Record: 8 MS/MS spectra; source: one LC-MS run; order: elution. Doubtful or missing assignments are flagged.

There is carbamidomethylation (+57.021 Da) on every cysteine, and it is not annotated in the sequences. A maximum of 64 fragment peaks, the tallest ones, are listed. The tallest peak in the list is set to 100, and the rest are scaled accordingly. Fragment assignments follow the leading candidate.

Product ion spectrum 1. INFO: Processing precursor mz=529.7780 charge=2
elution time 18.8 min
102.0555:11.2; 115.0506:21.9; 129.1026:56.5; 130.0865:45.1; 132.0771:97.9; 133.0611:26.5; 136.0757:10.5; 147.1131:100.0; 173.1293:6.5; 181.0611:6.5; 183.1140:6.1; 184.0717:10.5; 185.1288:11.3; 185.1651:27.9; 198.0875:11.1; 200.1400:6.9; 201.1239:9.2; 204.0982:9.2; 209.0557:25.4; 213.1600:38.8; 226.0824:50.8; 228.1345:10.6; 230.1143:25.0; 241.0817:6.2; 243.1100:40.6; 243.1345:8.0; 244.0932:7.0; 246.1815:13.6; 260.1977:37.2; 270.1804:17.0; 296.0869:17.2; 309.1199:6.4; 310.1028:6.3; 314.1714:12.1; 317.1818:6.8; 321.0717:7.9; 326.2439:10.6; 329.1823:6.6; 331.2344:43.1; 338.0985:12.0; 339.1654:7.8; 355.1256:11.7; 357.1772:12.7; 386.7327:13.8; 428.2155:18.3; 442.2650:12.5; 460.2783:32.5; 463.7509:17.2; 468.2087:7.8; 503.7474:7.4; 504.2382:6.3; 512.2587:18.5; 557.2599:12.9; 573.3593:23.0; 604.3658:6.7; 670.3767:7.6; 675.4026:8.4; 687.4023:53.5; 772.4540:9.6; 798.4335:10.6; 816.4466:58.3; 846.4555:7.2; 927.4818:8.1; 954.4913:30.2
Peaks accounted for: 102.0555: immonium E, 129.1026: y1-H2O, 130.0865: y1-NH3, 147.1131: y1, 185.1288: internal AI, 200.1400: internal NL-CO, 226.0824: b2-NH3, 228.1345: internal NL, 243.1100: b2, 243.1345: internal LE, 244.0932: internal EN, 260.1977: y2, 314.1714: internal LEA, 331.2344: y3, 339.1654: internal ENL-H2O, 355.1256: b3-NH3, 357.1772: internal ENL, 428.2155: internal NLEA, 442.2650: y4-H2O, 460.2783: y4, 463.7509: y8-H2O++, 573.3593: y5, 670.3767: y6-NH3, 687.4023: y6, 798.4335: y7-H2O, 816.4466: y7, 927.4818: y8-NH3
Sequence: NQENLEAIK (prob. 99%)
Calculated mass: 1057.5404 Da
Order not fixed by the main ion series: N1-Q2

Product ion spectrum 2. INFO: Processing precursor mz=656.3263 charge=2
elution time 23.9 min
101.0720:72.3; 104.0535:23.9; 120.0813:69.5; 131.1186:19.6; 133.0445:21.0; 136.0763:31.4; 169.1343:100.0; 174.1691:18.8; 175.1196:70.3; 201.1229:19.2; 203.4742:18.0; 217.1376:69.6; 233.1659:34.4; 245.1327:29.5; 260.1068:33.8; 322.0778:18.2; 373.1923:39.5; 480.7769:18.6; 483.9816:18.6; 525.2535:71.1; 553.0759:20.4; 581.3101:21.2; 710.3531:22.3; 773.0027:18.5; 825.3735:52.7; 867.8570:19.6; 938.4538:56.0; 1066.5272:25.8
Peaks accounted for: 101.0720: immonium Q, 104.0535: immonium M, 136.0763: immonium Y, 175.1196: y1, 217.1376: a2, 245.1327: b2, 260.1068: internal MQ, 373.1923: b3, 525.2535: y8-NH3++, 581.3101: y4, 710.3531: y5, 825.3735: y6, 938.4538: y7, 1066.5272: y8
Sequence: LMQIDEYKDR at M+1 (prob. 99%)
Calculated mass: 1309.6336 Da
Order not fixed by the main ion series: L1-M2, Y7-D9

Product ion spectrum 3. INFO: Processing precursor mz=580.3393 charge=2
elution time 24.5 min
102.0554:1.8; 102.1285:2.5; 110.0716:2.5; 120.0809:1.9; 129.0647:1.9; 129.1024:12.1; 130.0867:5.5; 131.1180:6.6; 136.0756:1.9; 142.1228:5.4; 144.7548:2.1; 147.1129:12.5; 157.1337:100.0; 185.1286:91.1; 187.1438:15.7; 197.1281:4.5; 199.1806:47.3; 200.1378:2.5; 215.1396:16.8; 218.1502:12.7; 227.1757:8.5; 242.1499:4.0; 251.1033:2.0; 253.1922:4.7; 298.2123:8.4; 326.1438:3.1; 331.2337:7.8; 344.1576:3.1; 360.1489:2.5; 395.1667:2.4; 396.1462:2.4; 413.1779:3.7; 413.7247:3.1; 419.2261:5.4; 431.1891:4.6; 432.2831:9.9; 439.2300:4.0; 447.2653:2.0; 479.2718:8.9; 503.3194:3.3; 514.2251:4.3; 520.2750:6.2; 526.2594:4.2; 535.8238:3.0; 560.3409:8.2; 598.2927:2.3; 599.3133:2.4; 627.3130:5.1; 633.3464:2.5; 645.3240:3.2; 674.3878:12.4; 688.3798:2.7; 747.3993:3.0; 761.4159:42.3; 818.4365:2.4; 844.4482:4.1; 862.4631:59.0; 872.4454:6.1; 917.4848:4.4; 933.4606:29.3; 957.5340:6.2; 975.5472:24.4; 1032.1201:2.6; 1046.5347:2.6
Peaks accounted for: 129.0647: internal GA, 129.1024: y1-H2O, 130.0867: y1-NH3, 147.1129: y1, 157.1337: a2, 185.1286: b2, 187.1438: internal LT-CO, 197.1281: internal LT-H2O, 199.1806: internal LL-CO, 200.1378: y2-H2O, 215.1396: internal LT, 218.1502: y2, 227.1757: internal LL, 298.2123: b3, 331.2337: y3, 344.1576: internal NGAT, 360.1489: internal TSNG, 432.2831: y4, 479.2718: y10-H2O++, 503.3194: y5, 560.3409: y6, 674.3878: y7, 761.4159: y8, 844.4482: y9-H2O, 862.4631: y9, 957.5340: y10-H2O, 975.5472: y10
Sequence: ALLTSNGATIAK (prob. 99%)
Calculated mass: 1158.6608 Da
Order not fixed by the main ion series: A1-L2

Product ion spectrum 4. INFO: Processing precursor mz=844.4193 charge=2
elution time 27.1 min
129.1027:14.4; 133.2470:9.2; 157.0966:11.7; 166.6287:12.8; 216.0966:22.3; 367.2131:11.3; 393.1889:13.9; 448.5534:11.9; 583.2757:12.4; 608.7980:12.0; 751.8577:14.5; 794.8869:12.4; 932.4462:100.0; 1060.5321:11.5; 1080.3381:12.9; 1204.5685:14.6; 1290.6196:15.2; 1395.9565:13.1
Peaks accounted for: 129.1027: a2, 157.0966: b2, 393.1889: y3, 794.8869: y14++, 932.4462: y8, 1060.5321: y9
Sequence: VGIEDNKPEAIESMR (prob. 90%)
Calculated mass: 1686.8247 Da
Order not fixed by the main ion series: I3-N6, P8-E12, S13-R15

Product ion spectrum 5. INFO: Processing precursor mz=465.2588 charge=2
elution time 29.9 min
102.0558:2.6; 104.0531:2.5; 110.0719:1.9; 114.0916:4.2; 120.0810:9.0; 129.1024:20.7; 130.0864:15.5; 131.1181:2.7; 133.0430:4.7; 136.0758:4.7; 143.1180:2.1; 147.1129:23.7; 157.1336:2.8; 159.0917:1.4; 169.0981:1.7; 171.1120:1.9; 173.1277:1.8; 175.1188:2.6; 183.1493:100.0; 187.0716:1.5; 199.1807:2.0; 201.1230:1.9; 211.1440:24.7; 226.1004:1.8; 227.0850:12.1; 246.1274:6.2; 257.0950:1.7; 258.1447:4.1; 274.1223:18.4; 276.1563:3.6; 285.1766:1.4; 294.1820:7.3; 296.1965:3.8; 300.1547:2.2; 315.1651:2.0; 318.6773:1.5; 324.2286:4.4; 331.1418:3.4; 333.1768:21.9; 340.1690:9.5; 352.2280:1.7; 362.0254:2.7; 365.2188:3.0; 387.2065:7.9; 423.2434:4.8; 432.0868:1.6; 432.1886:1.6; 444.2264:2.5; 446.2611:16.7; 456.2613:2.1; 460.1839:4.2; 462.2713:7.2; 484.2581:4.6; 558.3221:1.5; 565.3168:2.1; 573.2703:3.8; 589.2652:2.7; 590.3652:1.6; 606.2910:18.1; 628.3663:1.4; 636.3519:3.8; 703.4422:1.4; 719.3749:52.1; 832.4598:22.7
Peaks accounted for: 102.0558: immonium E, 129.1024: y1-H2O, 130.0864: y1-NH3, 133.0430: immonium C(cam), 143.1180: internal IG-CO, 147.1129: y1, 171.1120: internal IG, 183.1493: a2, 187.0716: internal GE, 211.1440: b2, 246.1274: internal LC-CO, 258.1447: y2-H2O, 274.1223: internal LC, 276.1563: y2, 300.1547: internal IGE, 315.1651: y3-H2O, 324.2286: b3, 331.1418: internal CIG, 333.1768: y3, 387.2065: internal ILC, 444.2264: internal LCIG, 446.2611: y4, 456.2613: a4, 460.1839: internal CIGE, 484.2581: b4, 589.2652: y5-NH3, 606.2910: y5, 636.3519: b6-H2O, 719.3749: y6, 832.4598: y7
Sequence: PILCIGEK (prob. 99%)
Calculated mass: 928.5052 Da
Order not fixed by the main ion series: none

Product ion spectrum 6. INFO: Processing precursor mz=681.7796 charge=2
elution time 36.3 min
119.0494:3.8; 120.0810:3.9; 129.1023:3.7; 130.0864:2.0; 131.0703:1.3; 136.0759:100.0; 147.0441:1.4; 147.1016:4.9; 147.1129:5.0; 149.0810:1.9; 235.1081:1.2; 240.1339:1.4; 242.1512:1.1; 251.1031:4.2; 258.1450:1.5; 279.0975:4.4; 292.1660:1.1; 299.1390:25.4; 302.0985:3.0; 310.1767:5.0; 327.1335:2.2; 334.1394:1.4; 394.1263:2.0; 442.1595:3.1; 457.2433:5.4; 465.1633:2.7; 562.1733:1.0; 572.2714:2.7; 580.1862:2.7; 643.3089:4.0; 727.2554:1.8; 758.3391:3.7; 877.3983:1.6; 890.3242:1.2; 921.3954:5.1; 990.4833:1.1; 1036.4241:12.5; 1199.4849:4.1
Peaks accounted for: 120.0810: immonium F, 129.1023: y1-H2O, 130.0864: y1-NH3, 136.0759: immonium Y, 147.1129: y1, 251.1031: internal YD-CO, 279.0975: internal YD, 292.1660: y2-H2O, 299.1390: a2, 302.0985: internal DAD, 310.1767: y2, 327.1335: b2, 334.1394: internal ADF, 394.1263: internal DYD, 442.1595: b3, 457.2433: y3, 465.1633: internal DYDA, 572.2714: y4, 643.3089: y5, 758.3391: y6, 921.3954: y7, 1036.4241: y8, 1199.4849: y9
Sequence: YYDYDADFYK (prob. 99%)
Calculated mass: 1361.5452 Da
Order not fixed by the main ion series: none

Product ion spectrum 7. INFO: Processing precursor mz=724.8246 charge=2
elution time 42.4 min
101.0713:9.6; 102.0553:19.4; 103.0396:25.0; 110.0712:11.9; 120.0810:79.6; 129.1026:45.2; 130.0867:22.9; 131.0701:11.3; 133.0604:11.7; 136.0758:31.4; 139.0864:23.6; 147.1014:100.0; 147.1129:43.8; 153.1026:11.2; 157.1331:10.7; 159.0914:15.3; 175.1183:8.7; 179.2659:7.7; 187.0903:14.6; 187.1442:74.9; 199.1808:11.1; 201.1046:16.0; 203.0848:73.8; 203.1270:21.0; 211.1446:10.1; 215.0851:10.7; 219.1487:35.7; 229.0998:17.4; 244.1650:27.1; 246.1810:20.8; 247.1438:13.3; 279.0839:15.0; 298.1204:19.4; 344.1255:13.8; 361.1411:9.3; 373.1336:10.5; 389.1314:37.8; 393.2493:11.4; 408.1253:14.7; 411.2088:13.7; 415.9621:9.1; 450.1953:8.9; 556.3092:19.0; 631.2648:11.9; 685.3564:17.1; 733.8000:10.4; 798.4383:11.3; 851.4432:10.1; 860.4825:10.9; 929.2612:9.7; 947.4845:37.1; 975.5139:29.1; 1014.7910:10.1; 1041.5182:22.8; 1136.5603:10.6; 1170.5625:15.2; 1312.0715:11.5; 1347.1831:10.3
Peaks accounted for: 101.0713: immonium Q, 102.0553: immonium E, 120.0810: immonium F, 129.1026: y1-H2O, 130.0867: y1-NH3, 136.0758: immonium Y, 147.1129: y1, 215.0851: b2-CH4SO, 246.1810: y2, 279.0839: b2, 344.1255: b3-CH4SO, 373.1336: internal EDQ, 393.2493: y3, 408.1253: b3, 556.3092: y4, 685.3564: y5, 798.4383: y6, 1041.5182: y8, 1170.5625: y9
Sequence: M[Oxidation]MEDQIEYFVK (prob. 70%); alternatively MM[Oxidation]EDQIEYFVK (prob. 25%)
Localization is not certain.

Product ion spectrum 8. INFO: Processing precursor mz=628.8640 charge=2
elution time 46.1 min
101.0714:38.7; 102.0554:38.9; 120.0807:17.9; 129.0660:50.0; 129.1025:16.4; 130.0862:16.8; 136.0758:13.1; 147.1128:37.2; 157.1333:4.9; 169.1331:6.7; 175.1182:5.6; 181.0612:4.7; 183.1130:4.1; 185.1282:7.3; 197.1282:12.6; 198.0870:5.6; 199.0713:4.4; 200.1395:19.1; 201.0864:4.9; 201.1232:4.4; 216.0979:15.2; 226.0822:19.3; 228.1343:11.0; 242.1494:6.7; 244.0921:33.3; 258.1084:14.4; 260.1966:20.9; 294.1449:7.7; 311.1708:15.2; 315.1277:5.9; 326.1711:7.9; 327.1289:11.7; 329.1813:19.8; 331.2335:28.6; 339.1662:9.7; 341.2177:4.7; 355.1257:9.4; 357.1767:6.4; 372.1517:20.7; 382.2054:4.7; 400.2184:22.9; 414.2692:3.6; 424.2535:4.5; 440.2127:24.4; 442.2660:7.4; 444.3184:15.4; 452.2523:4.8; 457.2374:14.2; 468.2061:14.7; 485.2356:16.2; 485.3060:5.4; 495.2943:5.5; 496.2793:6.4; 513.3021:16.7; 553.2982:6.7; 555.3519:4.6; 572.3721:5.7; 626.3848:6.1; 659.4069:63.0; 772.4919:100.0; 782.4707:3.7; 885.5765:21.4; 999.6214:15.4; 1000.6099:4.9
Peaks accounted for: 101.0714: a2, 102.0554: immonium E, 129.0660: b2, 129.1025: y1-H2O, 130.0862: y1-NH3, 147.1128: y1, 157.1333: internal IA-CO, 183.1130: internal LS-H2O, 185.1282: internal IA, 198.0870: internal SQ-H2O, 200.1395: internal NI-CO, 201.0864: internal AE, 201.1232: internal LS, 216.0979: internal SQ, 226.0822: internal EN-H2O, 228.1343: internal NI, 242.1494: internal QI, 244.0921: internal EN, 258.1084: b3, 260.1966: y2, 311.1708: internal LSQ-H2O, 315.1277: internal AEN, 329.1813: internal LSQ, 331.2335: y3, 339.1662: internal ENI-H2O, 341.2177: internal NIL, 355.1257: b4-NH3, 357.1767: internal ENI, 372.1517: b4, 400.2184: internal SQIA, 442.2660: internal ILSQ, 444.3184: y4, 457.2374: a5, 468.2061: b5-NH3, 485.2356: b5, 555.3519: y5-NH3, 572.3721: y5, 659.4069: y6, 772.4919: y7, 885.5765: y8, 999.6214: y9
Sequence: GAENILSQIAIK (prob. 99%)
Calculated mass: 1255.7136 Da
Order not fixed by the main ion series: G1-A2

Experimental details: Proteins were digested with trypsin. Acquisition details: instrument Q Exactive HF, fragmentation HCD.